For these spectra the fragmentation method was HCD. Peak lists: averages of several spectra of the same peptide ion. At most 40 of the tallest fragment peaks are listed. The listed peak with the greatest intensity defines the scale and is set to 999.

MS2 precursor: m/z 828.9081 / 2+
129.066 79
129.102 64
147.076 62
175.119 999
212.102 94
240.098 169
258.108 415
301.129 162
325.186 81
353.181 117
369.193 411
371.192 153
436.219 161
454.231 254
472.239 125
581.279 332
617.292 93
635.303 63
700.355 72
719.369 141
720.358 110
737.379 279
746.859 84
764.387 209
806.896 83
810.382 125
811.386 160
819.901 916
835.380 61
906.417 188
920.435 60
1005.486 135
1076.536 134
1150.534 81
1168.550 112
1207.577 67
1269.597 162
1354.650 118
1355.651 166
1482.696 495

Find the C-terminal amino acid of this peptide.
That is arginine (R).

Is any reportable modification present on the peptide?
No, none.

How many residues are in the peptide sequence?
It has 14 residues.

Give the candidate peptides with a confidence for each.
EQITYVADRPGHDR
Confidence: firm, 99%

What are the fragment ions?
175.119 y1 +R, 581.279 y5, 737.379 y6 +R, 700.355 y12++, 764.387 y13++ +Q, 258.108 b2 +EQ, 371.192 b3 +I, 472.239 b4 +T, 635.303 b5 +Y, 920.435 b8 +VAD, 1076.536 b9 +R, 1482.696 b13, 719.369 y6-H2O, 720.358 y6-NH3, 835.380 y7-NH3, 906.417 y8-NH3, 1005.486 y9-NH3, 1168.550 y10-NH3, 1269.597 y11-NH3, 240.098 b2-H2O, 353.181 b3-H2O, 454.231 b4-H2O, 617.292 b5-H2O, 819.901 parent-H2O++, 369.193 internal DRP

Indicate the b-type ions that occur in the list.
b2, b3, b4, b5, b8, b9 and b13.

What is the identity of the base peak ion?
The m/z 175.119 peak is y1, meaning the last residue (R), charge 1+.